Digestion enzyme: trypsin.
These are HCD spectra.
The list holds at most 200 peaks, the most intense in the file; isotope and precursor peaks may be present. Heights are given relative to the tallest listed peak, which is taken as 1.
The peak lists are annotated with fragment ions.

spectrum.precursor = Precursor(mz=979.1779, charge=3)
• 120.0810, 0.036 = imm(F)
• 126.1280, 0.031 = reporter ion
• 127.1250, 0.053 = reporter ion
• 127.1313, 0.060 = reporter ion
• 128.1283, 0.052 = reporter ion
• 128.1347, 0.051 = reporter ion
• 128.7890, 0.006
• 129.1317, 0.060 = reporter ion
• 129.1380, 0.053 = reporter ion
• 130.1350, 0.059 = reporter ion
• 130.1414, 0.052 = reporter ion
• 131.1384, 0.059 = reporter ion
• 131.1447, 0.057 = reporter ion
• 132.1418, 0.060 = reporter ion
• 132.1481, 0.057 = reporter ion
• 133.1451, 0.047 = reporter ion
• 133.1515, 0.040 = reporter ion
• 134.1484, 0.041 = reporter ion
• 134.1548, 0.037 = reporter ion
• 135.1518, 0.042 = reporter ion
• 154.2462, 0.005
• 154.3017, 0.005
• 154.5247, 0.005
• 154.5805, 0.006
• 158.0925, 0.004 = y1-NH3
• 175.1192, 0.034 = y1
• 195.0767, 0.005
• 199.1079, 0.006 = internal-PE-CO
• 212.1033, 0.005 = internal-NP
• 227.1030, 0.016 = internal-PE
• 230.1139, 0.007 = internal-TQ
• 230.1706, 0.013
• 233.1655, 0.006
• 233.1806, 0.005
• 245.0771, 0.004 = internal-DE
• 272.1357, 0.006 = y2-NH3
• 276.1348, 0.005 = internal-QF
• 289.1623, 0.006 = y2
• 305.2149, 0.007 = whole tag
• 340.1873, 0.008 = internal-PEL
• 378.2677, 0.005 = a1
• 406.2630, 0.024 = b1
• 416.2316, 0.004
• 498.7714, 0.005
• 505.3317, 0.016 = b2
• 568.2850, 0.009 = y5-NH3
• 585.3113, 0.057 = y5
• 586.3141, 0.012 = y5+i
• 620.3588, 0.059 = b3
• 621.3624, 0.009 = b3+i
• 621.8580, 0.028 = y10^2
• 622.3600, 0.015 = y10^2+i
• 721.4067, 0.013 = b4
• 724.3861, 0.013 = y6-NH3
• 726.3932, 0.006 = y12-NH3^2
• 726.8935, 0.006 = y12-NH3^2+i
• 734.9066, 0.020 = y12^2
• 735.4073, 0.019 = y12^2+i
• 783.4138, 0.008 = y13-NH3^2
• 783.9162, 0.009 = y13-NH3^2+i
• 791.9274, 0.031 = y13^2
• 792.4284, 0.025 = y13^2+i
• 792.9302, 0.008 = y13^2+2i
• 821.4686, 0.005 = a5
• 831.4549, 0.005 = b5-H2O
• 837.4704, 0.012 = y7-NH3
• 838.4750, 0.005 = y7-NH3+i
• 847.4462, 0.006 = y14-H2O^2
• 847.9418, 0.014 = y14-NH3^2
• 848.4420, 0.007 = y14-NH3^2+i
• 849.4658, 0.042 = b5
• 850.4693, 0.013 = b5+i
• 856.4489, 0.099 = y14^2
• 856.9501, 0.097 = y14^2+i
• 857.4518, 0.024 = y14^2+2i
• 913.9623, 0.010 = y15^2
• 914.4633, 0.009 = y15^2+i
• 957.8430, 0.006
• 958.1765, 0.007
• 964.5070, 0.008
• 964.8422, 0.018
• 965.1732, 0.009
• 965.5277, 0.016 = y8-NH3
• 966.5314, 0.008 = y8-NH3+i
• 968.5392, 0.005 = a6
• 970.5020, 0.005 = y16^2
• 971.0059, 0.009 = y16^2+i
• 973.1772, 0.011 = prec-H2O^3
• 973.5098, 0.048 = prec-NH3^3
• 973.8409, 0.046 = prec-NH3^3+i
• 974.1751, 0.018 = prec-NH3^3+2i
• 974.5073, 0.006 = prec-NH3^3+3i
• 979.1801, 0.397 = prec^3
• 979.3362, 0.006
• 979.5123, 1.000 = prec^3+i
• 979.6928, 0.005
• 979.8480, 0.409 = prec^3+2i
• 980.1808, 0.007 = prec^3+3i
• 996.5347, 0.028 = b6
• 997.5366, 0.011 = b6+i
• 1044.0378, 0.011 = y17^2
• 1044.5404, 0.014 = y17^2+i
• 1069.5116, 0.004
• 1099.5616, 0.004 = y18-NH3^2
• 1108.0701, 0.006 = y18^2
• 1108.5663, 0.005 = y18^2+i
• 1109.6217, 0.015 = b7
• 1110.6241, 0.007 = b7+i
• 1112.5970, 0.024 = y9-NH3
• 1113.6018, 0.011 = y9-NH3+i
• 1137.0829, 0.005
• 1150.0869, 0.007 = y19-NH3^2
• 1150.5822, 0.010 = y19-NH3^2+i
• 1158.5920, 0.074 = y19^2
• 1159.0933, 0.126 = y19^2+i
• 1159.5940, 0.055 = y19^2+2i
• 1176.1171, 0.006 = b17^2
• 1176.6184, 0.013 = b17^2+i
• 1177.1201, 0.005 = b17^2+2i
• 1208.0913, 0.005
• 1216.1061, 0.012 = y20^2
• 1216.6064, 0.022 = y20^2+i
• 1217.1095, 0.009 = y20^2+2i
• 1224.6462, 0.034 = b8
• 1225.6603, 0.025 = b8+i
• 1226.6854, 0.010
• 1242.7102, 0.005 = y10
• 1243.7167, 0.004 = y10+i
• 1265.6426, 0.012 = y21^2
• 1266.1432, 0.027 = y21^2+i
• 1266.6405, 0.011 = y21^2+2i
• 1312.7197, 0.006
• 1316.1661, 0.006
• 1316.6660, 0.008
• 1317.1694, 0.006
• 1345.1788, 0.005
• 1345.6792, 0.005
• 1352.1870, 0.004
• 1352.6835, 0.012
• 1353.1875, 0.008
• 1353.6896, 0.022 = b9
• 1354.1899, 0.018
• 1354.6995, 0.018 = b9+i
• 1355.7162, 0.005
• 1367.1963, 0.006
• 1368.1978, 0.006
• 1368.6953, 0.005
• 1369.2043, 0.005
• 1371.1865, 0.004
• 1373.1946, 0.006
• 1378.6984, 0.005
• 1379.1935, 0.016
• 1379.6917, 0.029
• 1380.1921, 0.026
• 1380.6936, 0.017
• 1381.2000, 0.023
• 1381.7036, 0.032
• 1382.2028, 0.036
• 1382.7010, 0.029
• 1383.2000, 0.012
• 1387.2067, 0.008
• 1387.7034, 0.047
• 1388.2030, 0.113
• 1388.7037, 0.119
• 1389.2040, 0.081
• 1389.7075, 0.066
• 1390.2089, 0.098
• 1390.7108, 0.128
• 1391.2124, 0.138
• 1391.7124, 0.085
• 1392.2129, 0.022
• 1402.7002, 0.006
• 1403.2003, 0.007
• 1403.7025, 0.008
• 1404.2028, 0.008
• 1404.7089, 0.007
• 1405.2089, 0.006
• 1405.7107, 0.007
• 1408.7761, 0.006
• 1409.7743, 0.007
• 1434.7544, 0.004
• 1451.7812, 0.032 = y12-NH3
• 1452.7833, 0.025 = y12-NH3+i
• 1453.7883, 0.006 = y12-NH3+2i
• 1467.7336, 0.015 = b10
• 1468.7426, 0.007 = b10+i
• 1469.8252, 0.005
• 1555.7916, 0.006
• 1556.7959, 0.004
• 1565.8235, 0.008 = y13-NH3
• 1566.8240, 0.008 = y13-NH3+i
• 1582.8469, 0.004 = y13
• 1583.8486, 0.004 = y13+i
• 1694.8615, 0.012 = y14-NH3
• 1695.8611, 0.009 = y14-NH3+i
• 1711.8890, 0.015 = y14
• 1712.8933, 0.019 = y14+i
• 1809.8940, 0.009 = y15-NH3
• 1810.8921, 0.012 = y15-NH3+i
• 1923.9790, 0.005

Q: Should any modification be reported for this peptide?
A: Yes. What should be reported: a TMTpro tag on the N-terminus.

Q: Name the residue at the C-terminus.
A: Residue: arginine (R).

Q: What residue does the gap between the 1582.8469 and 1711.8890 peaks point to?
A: It works out to 129.0421, which fits glutamate (E) (residue mass 129.0426).

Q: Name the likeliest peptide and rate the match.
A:
#1 (tmtpro)-TVDTQFIDENPELFQLRPAQNR	very strong, 99%

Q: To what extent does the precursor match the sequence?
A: Error in ppm: -1.4 (calculated m/z 979.1793).

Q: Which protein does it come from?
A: Pyruvate carboxylase, mitochondrial (Pc, Q05920), residues 475 to 496 (shared; other genes: 1).

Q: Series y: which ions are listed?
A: y1, y2, y5, y10, y12, y13, y14, y15, y16, y17, y18, y19, y20 and y21.